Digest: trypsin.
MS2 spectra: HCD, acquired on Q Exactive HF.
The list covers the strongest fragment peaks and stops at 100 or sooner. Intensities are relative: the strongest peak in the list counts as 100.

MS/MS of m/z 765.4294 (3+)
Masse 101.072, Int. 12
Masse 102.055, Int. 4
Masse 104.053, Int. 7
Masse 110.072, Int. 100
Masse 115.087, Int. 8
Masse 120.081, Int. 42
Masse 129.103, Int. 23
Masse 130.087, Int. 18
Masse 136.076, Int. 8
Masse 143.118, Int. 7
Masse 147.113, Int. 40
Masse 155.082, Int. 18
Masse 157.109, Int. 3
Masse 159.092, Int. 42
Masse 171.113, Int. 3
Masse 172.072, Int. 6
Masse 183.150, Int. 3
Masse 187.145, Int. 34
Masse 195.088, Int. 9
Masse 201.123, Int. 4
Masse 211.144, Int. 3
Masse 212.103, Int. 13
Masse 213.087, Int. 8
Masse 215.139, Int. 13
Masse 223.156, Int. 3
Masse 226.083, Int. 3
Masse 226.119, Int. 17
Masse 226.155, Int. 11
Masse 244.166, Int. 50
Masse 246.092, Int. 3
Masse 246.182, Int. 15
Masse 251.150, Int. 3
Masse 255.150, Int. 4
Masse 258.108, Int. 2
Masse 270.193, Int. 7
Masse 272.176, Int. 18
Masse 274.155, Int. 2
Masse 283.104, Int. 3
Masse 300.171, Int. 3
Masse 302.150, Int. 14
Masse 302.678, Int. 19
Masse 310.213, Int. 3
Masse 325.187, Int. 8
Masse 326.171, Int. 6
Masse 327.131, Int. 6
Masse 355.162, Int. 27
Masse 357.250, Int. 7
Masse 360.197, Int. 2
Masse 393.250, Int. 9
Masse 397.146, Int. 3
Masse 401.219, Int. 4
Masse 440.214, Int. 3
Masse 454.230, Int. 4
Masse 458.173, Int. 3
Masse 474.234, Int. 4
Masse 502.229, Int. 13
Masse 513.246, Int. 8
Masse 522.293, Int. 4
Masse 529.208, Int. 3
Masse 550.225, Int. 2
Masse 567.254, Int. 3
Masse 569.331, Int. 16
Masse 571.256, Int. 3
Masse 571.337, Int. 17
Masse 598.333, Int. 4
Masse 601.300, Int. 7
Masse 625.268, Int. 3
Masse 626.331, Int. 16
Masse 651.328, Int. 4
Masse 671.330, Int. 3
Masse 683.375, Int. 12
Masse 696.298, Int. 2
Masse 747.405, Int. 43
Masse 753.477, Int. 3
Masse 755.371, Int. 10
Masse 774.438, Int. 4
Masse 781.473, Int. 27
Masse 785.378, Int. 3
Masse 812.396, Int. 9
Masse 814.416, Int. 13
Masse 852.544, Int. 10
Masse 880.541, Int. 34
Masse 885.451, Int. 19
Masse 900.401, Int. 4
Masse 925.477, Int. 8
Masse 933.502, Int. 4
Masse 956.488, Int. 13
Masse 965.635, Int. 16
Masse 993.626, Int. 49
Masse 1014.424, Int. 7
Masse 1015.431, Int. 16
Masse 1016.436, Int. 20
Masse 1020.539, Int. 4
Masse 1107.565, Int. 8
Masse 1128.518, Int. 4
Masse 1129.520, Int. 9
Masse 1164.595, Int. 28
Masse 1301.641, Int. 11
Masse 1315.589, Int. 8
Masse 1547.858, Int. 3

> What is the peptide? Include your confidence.
RLPGFPIVLHGSSSVPQEFVK, probability 0.99

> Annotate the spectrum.
* 101.072 = Q immonium
* 102.055 = E immonium
* 110.072 = H immonium
* 120.081 = F immonium
* 129.103 = y1-H2O
* 130.087 = y1-NH3
* 147.113 = y1
* 246.182 = y2
* 270.193 = b2
* 302.150 = internal-PGF
* 310.213 = internal-PIV
* 325.187 = internal-VPQ
* 355.162 = internal-PQE
* 393.250 = y3
* 454.230 = internal-VPQE
* 502.229 = internal-PQEF
* 522.293 = y4
* 571.337 = b5
* 601.300 = internal-PQEFV
* 651.328 = y12++
* 747.405 = y6
* 753.477 = a7
* 774.438 = b15++
* 781.473 = b7
* 852.544 = a8
* 880.541 = b8
* 933.502 = y8
* 965.635 = a9
* 993.626 = b9
* 1020.539 = y9
* 1107.565 = y10
* 1164.595 = y11
* 1301.641 = y12
* 1547.858 = b15